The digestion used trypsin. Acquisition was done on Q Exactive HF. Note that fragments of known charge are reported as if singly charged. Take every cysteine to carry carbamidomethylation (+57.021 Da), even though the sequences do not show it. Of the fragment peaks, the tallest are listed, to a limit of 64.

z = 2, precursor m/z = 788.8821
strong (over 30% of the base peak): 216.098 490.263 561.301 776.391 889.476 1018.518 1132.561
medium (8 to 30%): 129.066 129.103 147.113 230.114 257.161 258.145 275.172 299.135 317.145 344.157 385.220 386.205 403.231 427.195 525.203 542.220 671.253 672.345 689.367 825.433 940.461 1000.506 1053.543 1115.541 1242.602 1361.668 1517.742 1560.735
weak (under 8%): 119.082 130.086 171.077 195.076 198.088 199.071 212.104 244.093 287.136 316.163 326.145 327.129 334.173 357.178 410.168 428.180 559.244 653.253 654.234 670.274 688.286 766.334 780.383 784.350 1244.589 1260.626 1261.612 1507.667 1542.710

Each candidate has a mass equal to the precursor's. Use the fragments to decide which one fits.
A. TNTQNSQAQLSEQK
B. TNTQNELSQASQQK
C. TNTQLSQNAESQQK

Result: B, TNTQNELSQASQQK.

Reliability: 99%
Interpreted peaks: 129.103: y1-H2O, 130.086: y1-NH3, 147.113: y1, 198.088: b2-H2O, 199.071: b2-NH3, 212.104: internal TQ-H2O, 216.098: b2, 230.114: internal TQ, 244.093: internal NE, 257.161: y2-H2O, 258.145: y2-NH3, 275.172: y2, 287.136: internal SQA, 299.135: b3-H2O, 317.145: b3, 326.145: internal NTQ-H2O, 344.157: internal NTQ, 357.178: internal NEL, 385.220: y3-H2O, 386.205: y3-NH3, 403.231: y3, 427.195: b4-H2O, 428.180: b4-NH3, 490.263: y4, 542.220: b5-NH3, 559.244: b5, 561.301: y5, 670.274: b6-H2O, 688.286: b6, 776.391: y7, 784.350: b7-NH3, 889.476: y8, 1000.506: y9-H2O, 1018.518: y9, 1115.541: y10-NH3, 1132.561: y10, 1242.602: y11-H2O, 1260.626: y11, 1361.668: y12